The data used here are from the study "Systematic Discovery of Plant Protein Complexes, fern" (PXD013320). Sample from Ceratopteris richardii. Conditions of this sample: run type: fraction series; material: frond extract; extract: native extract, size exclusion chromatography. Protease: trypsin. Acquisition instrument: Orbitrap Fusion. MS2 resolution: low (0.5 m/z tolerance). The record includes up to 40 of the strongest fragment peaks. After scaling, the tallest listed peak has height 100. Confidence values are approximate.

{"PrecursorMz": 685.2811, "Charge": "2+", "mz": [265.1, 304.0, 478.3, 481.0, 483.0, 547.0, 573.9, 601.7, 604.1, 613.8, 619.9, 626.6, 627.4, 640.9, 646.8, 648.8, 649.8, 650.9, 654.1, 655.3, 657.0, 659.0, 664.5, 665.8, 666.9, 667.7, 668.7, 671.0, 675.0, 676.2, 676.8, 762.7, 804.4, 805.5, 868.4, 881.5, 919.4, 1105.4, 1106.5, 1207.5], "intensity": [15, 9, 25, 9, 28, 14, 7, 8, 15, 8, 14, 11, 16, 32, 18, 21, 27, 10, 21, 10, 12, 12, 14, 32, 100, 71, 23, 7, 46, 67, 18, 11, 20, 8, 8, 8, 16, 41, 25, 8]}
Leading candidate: YTGEDYYSESR, probability 99%
Mods: none
Elemental formula: C59H80N14O24
Calculated mass: 1368.5470 Da
Bond coverage: 5 of 10
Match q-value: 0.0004
Protein: Uncharacterized protein (KP509_20G001300, A0A8T2SFF5)
Protein's organism: Ceratopteris richardii
Observed mass: 1368.548 Da
Residues the ladder does not order: G3-E4, S8-R11
Peak assignments: 676.2: precursor-H2O(2+); 1105.4: y9; 1106.5: y9 isotope; 478.3: y4; 804.4: y6; 919.4: y7; 265.1: b2; 604.1: y10(2+); 304.0: b3-H2O; 805.5: y6 isotope